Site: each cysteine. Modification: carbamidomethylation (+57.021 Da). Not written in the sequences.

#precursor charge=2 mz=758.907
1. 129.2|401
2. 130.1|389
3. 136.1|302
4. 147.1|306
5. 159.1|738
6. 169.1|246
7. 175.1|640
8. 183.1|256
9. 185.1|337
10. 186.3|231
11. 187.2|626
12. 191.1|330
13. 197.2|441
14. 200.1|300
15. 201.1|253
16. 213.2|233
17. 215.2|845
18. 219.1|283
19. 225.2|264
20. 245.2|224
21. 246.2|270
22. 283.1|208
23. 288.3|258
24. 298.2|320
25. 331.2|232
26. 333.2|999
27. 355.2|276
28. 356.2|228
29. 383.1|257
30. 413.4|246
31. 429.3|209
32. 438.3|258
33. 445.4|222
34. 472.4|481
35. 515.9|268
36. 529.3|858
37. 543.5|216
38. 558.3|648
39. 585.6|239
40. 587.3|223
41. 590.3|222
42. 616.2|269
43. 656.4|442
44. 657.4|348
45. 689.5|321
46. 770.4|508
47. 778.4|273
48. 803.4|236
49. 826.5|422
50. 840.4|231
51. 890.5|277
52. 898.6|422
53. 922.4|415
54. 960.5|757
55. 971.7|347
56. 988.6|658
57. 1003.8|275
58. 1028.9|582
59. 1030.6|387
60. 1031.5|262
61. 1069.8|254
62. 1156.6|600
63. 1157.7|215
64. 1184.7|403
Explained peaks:
y1 +K 147.1
y2 +W 333.2
y4 +PV 529.3
y7 +TPI 840.4
b6 778.4
b7 2+ +P 438.3
b8 +I 988.6
b9 2+ +P 543.5
b10 +V 1184.7
y1-H2O 129.2
immonium Y 136.1
immonium W 159.1
ID: NRYWGTPIPVWK (secure)
Mods: none | Theoretical neutral mass: 1515.7987 Da | Backbone bonds with an ion: 7 of 11 | Protein's organism: Mycolicibacterium smegmatis | Observed mass: 1515.799 Da

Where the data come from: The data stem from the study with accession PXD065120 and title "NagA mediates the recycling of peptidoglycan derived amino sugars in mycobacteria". The sample was sourced from Mycolicibacterium smegmatis. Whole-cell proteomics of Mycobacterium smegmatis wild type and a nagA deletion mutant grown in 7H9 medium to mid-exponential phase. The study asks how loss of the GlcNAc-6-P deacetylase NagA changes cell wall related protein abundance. Sample details: material: whole cells; medium: Middlebrook 7H9; time: mid-exponential phase (OD600 0.8); genotype: wild type. Protease for the digest: trypsin. Spectra from Orbitrap Fusion. The fragment scans are low resolution (about ±0.5 m/z).